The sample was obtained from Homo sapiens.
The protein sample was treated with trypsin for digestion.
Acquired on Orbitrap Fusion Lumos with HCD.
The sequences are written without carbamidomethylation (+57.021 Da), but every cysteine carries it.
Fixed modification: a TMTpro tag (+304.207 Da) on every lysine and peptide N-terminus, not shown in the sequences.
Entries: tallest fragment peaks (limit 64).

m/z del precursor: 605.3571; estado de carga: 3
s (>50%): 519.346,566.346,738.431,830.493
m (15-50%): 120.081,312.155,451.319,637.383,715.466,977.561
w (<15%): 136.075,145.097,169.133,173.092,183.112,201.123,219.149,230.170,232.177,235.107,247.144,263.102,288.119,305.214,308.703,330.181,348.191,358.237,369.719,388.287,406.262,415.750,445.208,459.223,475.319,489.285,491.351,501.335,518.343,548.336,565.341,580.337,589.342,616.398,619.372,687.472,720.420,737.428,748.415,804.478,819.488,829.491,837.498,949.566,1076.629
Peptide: TLPVDFVTADK 0.99
Modifications: only the fixed ones
Error: +0.7 ppm
Bond coverage: 10 of 10
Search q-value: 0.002
Observed mass: 1813.049 Da
Peak assignments: 451.319 is y1; 566.346 is y2; 637.383 is y3; 738.431 is y4; 369.719 is y4++; 837.498 is y5; 406.262 is b1; 519.346 is b2; 616.398 is b3; 715.466 is b4; 830.493 is b5; 977.561 is b6; 1076.629 is b7; 548.336 is y2-H2O; 619.372 is y3-H2O; 720.420 is y4-H2O; 819.488 is y5-H2O; 501.335 is b2-H2O; 491.351 is a2; 687.472 is a4; 949.566 is a6; 145.097 is int TA-CO; 173.092 is int TA; 183.112 is int VT-H2O; 201.123 is int VT; 219.149 is int FV-CO; 235.107 is int DF-CO; 247.144 is int FV; 263.102 is int DF; 288.119 is int TAD; 312.155 is int PVD; 330.181 is int FVT-H2O; 348.191 is int FVT; 459.223 is int PVDF; 120.081 is imm. F; 305.214 is intact tag